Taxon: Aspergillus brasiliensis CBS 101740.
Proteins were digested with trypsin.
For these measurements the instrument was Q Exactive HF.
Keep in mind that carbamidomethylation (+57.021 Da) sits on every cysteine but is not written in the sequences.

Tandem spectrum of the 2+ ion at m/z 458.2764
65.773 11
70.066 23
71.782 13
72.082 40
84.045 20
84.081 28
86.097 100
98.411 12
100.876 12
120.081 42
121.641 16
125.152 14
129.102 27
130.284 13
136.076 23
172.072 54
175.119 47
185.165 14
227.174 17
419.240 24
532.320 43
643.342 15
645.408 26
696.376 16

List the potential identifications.
- GNVLLIMR	99%

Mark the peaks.
y1 (175.119) | y3 (419.240) | y4 (532.320) | y5 (645.408) | b2 (172.072) | internal-LL (227.174) | immonium V (72.082) | immonium L/I (86.097)

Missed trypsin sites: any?
It has none.

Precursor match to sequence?
The calculated m/z comes out at 458.2759, for an error of +1.2 ppm.

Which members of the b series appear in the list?
b2.